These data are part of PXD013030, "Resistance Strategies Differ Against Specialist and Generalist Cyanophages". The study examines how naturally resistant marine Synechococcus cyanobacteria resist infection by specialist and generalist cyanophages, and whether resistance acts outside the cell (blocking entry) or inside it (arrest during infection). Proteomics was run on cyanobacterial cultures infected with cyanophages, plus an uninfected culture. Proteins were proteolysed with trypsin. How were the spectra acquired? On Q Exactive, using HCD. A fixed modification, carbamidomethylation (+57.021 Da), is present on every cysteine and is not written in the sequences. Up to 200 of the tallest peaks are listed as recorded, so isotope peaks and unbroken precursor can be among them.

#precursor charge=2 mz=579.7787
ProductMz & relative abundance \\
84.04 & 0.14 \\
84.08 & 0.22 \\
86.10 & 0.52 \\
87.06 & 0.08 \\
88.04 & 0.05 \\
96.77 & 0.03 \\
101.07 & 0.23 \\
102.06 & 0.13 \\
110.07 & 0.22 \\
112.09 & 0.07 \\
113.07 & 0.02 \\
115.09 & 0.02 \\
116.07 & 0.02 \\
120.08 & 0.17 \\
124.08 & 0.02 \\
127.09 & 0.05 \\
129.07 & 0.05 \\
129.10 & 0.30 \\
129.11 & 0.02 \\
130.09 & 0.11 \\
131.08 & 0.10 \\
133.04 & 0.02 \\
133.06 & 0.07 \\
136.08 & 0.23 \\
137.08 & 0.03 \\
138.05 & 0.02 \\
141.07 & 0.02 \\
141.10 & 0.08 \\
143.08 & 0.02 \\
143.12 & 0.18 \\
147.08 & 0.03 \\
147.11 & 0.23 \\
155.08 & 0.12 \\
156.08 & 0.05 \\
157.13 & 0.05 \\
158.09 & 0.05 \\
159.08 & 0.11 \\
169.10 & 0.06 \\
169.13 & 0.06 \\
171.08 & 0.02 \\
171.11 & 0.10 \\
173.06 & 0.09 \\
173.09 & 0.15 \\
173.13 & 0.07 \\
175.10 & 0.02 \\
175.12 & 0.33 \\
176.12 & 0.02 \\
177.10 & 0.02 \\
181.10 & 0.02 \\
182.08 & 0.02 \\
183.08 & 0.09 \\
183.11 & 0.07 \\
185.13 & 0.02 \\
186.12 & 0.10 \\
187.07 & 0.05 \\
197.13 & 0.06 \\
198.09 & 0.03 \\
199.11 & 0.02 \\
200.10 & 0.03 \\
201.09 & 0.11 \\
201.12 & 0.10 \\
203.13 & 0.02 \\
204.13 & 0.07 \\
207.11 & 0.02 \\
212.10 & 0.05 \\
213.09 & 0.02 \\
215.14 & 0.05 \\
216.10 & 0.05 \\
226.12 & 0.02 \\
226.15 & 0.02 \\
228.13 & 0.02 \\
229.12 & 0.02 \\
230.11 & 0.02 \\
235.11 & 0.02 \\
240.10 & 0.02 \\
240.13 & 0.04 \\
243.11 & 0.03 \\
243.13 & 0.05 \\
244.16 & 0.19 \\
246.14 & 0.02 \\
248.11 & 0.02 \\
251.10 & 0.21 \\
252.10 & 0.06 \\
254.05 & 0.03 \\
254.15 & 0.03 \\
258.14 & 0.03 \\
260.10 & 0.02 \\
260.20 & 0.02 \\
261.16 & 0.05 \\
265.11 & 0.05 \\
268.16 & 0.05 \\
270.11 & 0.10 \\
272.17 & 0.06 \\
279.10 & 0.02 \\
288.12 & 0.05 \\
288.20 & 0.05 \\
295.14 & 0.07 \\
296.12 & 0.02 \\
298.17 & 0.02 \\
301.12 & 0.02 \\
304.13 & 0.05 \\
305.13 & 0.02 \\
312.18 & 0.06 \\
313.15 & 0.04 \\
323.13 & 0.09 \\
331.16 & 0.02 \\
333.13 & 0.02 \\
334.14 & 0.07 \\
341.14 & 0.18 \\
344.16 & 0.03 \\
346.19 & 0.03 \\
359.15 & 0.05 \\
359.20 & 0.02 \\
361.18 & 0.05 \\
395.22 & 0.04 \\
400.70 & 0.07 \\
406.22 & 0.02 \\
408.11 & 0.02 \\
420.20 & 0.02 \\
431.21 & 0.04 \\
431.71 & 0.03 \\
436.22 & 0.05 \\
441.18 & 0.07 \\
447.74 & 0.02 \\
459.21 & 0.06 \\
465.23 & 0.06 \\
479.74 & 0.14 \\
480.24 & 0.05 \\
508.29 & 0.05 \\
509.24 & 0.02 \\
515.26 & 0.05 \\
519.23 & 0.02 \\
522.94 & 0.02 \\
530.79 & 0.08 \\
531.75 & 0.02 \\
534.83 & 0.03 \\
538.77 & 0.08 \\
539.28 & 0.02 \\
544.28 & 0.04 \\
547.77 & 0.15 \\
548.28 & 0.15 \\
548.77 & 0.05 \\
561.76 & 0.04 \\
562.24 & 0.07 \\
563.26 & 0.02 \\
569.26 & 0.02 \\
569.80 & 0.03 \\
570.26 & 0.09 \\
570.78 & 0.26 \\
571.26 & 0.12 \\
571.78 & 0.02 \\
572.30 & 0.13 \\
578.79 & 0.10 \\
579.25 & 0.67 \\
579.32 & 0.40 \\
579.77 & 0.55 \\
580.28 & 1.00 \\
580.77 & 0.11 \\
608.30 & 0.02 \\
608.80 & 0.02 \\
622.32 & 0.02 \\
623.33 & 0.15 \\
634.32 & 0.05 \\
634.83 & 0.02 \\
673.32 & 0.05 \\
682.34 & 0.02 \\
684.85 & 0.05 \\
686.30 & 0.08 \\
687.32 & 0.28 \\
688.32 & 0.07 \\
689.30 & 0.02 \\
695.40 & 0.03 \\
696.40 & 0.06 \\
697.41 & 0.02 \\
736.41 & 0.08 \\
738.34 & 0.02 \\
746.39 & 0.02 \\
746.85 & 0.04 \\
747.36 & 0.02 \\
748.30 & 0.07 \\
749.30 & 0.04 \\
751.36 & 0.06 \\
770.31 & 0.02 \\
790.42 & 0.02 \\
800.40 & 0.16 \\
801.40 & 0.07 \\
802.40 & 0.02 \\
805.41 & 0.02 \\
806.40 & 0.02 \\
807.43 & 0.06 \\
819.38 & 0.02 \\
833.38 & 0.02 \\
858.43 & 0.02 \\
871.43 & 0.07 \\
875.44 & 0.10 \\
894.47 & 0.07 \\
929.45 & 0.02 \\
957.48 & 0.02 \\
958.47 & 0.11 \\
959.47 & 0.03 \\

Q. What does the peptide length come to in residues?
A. A total of 10 residues.

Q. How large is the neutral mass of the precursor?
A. M = (m/z − 1.00728) × 2 = 1157.543 Da.

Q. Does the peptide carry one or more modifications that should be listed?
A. Yes: oxidation on M8.

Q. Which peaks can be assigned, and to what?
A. E-H2O immonium 84.04, L/I immonium 86.10, D immonium 88.04, a1 102.06, H immonium 110.07, R-NH3 immonium 112.09, R immonium 129.11, y1-NH3 158.09, a2 173.09, y1 175.12, y1 isotope 176.12, b2-H2O 183.08, b2 201.09, int(ASA-H2O) 212.10, int(ASA) 230.11, b3-H2O 270.11, b3 288.12, y2 312.18, a4 331.16, b4-H2O 341.14, y5^2+ 344.16, b4 359.15, y3-CH4SO 395.22, y6^2+ 400.70, y7^2+ 436.22, y8-CH4SO^2+ 447.74, y3 459.21, y8^2+ 479.74, y8^2+ isotope 480.24, y4-CH4SO 508.29, y9^2+ 515.26, b6-H2O 569.26, parent-H2O^2+ 570.78, parent-NH3^2+ 571.26, y4 572.30, y5-CH4SO 623.33, b7-H2O 682.34, y5 687.32, y5 isotope 688.32, y6-CH4SO 736.41, y6 800.40, y7 871.43, y8 958.47

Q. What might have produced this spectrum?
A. EASALDLM(ox)HR
Assignment confidence: 99%

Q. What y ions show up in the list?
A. y1, y2, y3, y4, y5, y6, y7, y8 and y9.